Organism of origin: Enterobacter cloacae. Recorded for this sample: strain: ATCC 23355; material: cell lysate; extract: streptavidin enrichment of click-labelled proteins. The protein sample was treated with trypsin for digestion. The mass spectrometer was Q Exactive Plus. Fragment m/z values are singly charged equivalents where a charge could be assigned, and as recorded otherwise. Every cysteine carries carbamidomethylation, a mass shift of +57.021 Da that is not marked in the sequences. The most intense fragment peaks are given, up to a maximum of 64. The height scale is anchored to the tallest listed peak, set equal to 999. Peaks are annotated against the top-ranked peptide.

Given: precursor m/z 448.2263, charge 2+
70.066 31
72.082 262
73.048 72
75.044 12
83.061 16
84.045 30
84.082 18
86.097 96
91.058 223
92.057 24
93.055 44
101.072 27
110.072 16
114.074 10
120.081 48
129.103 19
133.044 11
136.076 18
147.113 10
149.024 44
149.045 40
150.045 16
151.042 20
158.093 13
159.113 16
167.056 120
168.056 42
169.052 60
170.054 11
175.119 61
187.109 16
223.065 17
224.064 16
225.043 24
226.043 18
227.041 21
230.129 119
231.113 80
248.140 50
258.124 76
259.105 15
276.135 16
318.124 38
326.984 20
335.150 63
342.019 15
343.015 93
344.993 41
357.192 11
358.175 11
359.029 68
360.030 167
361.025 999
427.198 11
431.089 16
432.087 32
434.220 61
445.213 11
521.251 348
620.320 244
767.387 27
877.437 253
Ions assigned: {"y1": 175.119, "y2": 335.150, "y3": 434.220, "y4": 521.251, "y5": 620.320, "y6": 767.387, "b2": 276.135, "y1-NH3": 158.093, "y2-NH3": 318.124, "b2-H2O": 258.124, "b2-NH3": 259.105, "b3-H2O": 357.192, "b3-NH3": 358.175, "b4-NH3": 445.213, "a1": 101.072, "a2": 248.140, "immonium V": 72.082, "immonium Q-NH3": 84.045, "immonium F": 120.081, "immonium C(cam)": 133.044}
Candidate: QFVSVCR
Estimated confidence: confident
Alternatives: nothing close
Mods: only the fixed ones; Molecular formula: C38H62N12O11S; Error: -0.1 ppm; Intensity explained: 32%; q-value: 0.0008